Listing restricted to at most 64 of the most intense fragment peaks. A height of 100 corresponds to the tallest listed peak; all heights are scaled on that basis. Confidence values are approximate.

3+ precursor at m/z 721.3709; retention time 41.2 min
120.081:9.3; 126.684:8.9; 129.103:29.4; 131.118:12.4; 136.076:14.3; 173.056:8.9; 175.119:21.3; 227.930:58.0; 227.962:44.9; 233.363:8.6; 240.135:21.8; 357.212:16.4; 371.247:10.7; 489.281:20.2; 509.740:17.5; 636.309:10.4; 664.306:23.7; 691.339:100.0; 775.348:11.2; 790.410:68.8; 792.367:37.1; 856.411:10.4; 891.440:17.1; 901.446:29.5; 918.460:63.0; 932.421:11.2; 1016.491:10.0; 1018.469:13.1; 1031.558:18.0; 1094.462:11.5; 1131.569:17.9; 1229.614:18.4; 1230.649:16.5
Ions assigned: 175.119 y1 +R, 489.281 y4 +QSV, 691.339 y6 +SD, 790.410 y7 +V, 918.460 y8 +Q, 1031.558 y9 +L, 357.212 b3 +EKV, 1018.469 b8, 509.740 b8++, 1131.569 b9 +L, 901.446 b15++, 240.135 b2-H2O
Matches: {"EKVWAQEM[+15.9949]LLQVSDQSVR": "99%"}
Mods: oxidation on M8 | Explained intensity: 52% | Bonds covered: 9 of 17 | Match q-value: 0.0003 | Observed mass: 2161.091 Da

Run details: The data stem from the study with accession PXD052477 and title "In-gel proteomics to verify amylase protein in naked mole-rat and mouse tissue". The study's record names Mus musculus and Heterocephalus glaber. Conditions of this sample: extract: in-gel tryptic digest. The protease here was trypsin. MS/MS on Orbitrap Exploris 480, fragmentation by HCD.